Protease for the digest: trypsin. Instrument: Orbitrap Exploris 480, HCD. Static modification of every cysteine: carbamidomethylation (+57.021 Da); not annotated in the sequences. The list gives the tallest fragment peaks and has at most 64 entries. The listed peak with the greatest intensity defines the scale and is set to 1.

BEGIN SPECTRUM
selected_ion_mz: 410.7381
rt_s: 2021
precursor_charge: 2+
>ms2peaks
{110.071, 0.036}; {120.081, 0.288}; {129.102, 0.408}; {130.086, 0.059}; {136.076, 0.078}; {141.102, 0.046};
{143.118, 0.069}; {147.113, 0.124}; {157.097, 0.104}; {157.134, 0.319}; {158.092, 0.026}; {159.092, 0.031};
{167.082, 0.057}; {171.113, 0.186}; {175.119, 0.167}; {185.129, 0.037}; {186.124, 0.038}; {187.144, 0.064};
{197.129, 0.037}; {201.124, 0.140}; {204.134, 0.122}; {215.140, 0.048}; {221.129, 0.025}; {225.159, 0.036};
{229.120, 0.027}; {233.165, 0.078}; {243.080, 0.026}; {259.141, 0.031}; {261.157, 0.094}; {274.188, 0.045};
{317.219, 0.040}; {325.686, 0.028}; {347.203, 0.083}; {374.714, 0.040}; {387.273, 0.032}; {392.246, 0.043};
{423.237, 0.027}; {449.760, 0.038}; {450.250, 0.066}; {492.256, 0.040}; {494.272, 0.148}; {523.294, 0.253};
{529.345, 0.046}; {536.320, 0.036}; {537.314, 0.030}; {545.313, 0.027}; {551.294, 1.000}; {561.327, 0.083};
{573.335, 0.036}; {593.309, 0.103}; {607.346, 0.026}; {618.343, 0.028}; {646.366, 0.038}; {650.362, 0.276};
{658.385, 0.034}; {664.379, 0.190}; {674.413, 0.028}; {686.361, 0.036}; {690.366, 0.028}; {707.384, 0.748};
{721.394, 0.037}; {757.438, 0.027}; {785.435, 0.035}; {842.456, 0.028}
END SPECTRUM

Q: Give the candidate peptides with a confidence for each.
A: LGVGFATR - 99%

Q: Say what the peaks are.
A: F immonium (120.08) | int(GV-CO) (129.10) | a2 (143.12) | int(GV) (157.10) | y1-NH3 (158.09) | b2 (171.11) | y1 (175.12) | y2-NH3 (259.14) | y6++ (325.69) | y3 (347.20) | y4 (494.27) | b6 (545.31) | y5 (551.29) | y6 (650.36) | y7 (707.38)

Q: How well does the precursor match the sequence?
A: The calculated m/z comes out at 410.7374, for an error of +1.7 ppm.